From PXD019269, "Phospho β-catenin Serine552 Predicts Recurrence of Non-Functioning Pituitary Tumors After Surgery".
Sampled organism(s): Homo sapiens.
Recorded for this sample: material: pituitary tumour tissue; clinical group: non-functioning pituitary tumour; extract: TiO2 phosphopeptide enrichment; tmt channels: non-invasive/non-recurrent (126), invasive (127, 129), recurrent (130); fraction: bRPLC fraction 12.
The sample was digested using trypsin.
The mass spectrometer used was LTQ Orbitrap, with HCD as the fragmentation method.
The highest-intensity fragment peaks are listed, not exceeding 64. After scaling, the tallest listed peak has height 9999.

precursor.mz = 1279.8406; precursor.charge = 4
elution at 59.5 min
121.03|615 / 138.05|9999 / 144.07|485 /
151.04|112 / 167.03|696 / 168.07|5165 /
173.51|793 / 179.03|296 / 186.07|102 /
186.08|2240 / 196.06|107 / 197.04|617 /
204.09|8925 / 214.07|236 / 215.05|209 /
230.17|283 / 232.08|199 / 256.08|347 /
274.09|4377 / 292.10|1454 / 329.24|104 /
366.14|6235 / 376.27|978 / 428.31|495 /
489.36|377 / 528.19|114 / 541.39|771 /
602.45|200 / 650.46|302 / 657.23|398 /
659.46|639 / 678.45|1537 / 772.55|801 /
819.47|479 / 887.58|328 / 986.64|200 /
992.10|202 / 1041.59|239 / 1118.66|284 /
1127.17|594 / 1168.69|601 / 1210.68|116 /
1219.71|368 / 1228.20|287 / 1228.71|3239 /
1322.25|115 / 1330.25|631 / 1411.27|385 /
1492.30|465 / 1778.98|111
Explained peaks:
376.27,y1
489.36,y2
602.45,y3
659.46,y4
772.55,y5
887.58,y6
986.64,y7
329.24,b1
428.31,b2
541.39,b3
678.45,b4
650.46,a4
138.05,HexNAc fragment
144.07,HexNAc fragment
168.07,HexNAc-2H2O
186.08,HexNAc-H2O
204.09,HexNAc
274.09,NeuAc-H2O
292.10,NeuAc
366.14,HexHexNAc
528.19,Hex2HexNAc
657.23,HexHexNAcNeuAc
819.47,Y1+++
1127.17,Y0++
1228.71,Y1++
1330.25,Y2++
1411.27,Y3++
1492.30,Y4++
230.17,intact tag
Call: [TMT6plex]-VVLHPN[Glycan:HexNAc5Hex6NeuAc3]YSQVDIGLIK[TMT6plex] at M+2 - 90%
Mods: a TMT 6/10/11-plex tag on the N-terminus, an N-glycan of composition HexNAc5Hex6NeuAc3 on N6 and a TMT 6/10/11-plex tag on K16 | Source protein: Haptoglobin (HP, P00738) | Organism: Homo sapiens | Precursor neutral mass: 5115.333 Da (M+2 peak) | Order taken from the database: P5-Q9